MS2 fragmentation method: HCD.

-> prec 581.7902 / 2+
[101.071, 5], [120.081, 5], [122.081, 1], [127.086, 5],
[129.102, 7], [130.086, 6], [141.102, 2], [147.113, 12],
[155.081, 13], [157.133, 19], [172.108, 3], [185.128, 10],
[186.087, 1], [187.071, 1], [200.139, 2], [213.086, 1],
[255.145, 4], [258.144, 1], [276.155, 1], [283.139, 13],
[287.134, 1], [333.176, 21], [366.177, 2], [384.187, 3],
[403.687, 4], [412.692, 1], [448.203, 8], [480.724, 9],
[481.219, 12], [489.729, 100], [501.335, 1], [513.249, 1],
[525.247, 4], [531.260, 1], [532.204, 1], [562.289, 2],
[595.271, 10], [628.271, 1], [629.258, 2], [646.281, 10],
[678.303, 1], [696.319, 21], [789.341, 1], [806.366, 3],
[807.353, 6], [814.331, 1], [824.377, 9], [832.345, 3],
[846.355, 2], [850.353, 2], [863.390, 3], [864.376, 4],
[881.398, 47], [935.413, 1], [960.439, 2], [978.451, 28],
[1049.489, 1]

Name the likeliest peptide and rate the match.
LAPGQTFDGEK (firm, 99%)

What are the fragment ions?
immonium Q (101.071), immonium F (120.081), internal PG-CO (127.086), y1-H2O (129.102), y1-NH3 (130.086), y1 (147.113), internal PG (155.081), a2 (157.133), b2 (185.128), internal GQ (186.087), internal GE (187.071), y2-H2O (258.144), y2 (276.155), internal PGQ (283.139), internal GQT (287.134), y3 (333.176), internal PGQT (384.187), y7-H2O 2+ (403.687), y7 2+ (412.692), y4 (448.203), y9-H2O 2+ (480.724), y9-NH3 2+ (481.219), y9 2+ (489.729), y10 2+ (525.247), y5 (595.271), internal PGQTFD (646.281), y6-H2O (678.303), y6 (696.319), y7-H2O (806.366), y7-NH3 (807.353), y7 (824.377), y8-H2O (863.390), y8-NH3 (864.376), y8 (881.398), y9-H2O (960.439), y9 (978.451), y10 (1049.489)

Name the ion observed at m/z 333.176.
The ion y3 accounts for m/z 333.176: the last 3 residues (GEK), charge 1+.